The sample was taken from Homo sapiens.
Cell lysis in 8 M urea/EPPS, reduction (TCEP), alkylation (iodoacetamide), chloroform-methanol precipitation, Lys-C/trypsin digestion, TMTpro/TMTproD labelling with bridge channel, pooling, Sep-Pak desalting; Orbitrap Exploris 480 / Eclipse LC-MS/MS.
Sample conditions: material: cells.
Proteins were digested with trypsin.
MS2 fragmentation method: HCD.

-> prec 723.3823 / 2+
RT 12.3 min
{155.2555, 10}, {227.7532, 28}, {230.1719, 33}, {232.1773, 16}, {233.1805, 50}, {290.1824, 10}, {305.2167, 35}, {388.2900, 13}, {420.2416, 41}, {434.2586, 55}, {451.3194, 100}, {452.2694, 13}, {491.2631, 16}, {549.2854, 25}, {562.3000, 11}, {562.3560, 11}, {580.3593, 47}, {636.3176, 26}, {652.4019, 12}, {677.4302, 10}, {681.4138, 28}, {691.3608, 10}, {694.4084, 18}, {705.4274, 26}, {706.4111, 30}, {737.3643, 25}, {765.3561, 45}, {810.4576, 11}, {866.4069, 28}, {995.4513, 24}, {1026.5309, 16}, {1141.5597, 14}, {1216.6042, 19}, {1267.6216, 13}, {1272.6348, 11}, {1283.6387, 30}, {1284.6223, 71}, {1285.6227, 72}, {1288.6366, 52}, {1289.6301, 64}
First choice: (tmtpro)-DESETEK(tmtpro) (confident)
Modifications: a TMTpro tag on the N-terminus and a TMTpro tag on K7
Chemical formula: C48[13C]14H102N10[15N]4O24
Theoretical neutral mass: 1444.7542 Da
Error: -2.9 ppm
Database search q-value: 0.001
Source protein: Protein RCC2 (RCC2, Q9P258)
Residues: 502-508
Organism: Homo sapiens
Precursor neutral mass: 1444.750 Da
Order taken from the database: none
Matched peaks:
y1+: 451.3194
y2+: 580.3593
b4+: 765.3561
b1+: 420.2416
cleaved tag: 305.2167
b5+: 866.4069
y3+: 681.4138
b3+: 636.3176
b2+: 549.2854
a4+: 737.3643
b6+: 995.4513
y6+: 1026.5309
y4+: 810.4576
y2-H2O+: 562.3560